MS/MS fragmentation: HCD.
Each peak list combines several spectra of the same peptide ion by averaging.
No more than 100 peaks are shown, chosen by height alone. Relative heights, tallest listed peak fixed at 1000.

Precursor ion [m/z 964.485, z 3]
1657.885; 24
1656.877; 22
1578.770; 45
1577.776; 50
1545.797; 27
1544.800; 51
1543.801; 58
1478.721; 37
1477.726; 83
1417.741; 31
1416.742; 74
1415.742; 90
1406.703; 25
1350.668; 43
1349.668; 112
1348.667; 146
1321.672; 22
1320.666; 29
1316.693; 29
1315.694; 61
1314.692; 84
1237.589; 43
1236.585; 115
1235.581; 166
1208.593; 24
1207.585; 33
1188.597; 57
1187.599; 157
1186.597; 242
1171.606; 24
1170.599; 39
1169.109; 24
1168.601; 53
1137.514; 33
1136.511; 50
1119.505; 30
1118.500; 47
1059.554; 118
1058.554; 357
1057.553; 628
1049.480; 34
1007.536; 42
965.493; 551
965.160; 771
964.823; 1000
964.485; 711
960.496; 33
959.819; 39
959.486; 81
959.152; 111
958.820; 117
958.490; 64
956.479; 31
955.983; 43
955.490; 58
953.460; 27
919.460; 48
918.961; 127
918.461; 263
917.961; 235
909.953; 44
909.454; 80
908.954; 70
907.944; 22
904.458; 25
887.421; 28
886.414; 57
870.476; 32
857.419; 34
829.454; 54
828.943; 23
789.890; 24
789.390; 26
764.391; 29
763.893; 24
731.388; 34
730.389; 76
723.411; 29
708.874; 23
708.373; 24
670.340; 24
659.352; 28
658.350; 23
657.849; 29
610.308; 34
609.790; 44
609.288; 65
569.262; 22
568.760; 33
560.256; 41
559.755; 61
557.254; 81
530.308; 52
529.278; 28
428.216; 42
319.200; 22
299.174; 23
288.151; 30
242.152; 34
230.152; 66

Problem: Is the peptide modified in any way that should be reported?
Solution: No reportable modification.

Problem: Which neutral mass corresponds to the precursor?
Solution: It is 2890.433 Da, since (m/z − 1.00728) × 3 gives that value.

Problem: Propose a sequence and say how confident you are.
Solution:
  RMPGDLSEYSVIQTKEPMVAEGQVAR (0.99)

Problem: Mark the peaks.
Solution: 230.152 internal-TK | 242.152 internal-IQ | 288.151 b2 | 299.174 internal-QVA | 529.278 y10^2 | 530.308 y5 | 557.254 b5 | 559.755 b10-H2O^2 | 560.256 b10-H2O^2 isotope | 568.760 b10^2 | 569.262 b10^2 isotope | 609.288 b11-H2O^2 | 609.790 b11-H2O^2 isotope | 657.849 y12^2 | 658.350 y12^2 isotope | 659.352 y6 | 670.340 b6 | 708.373 y13^2 | 708.874 y13^2 isotope | 730.389 y7 | 731.388 y7 isotope | 763.893 y14-NH3^2 | 764.391 y14-NH3^2 isotope | 789.390 b14^2 | 789.890 b14^2 isotope | 828.943 y15^2 | 829.454 y8 | 886.414 b8 | 887.421 b8 isotope | 908.954 b16-H2O^2 | 909.454 b16-H2O^2 isotope | 909.953 b16-H2O^2 2nd isotope | 917.961 b16^2 | 918.461 b16^2 isotope | 918.961 b16^2 2nd isotope | 919.460 b16^2 3rd isotope | 958.490 p-H2O^3 | 958.820 p-H2O^3 isotope | 959.152 p-H2O^3 2nd isotope | 959.486 p-H2O^3 3rd isotope | 964.485 p^3 | 964.823 p^3 isotope | 965.160 p^3 2nd isotope | 965.493 p^3 3rd isotope | 1049.480 b9 | 1057.553 y10 | 1058.554 y10 isotope | 1059.554 y10 2nd isotope | 1118.500 b10-H2O | 1119.505 b10-H2O isotope | 1136.511 b10 | 1137.514 b10 isotope | 1186.597 y11 | 1187.599 y11 isotope | 1188.597 y11 2nd isotope | 1207.585 a11 | 1208.593 a11 isotope | 1235.581 b11 | 1236.585 b11 isotope | 1237.589 b11 2nd isotope | 1314.692 y12 | 1315.694 y12 isotope | 1316.693 y12 2nd isotope | 1320.666 a12 | 1321.672 a12 isotope | 1348.667 b12 | 1349.668 b12 isotope | 1350.668 b12 2nd isotope | 1415.742 y13 | 1416.742 y13 isotope | 1417.741 y13 2nd isotope | 1543.801 y14 | 1544.800 y14 isotope | 1545.797 y14 2nd isotope | 1577.776 b14 | 1578.770 b14 isotope | 1656.877 y15 | 1657.885 y15 isotope

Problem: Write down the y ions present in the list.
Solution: y5, y6, y7, y8, y10, y11, y12, y13, y14 and y15.

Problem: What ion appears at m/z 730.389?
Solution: The peak at m/z 730.389 is the ion y7, which here means the last 7 residues (AEGQVAR), charge 1+.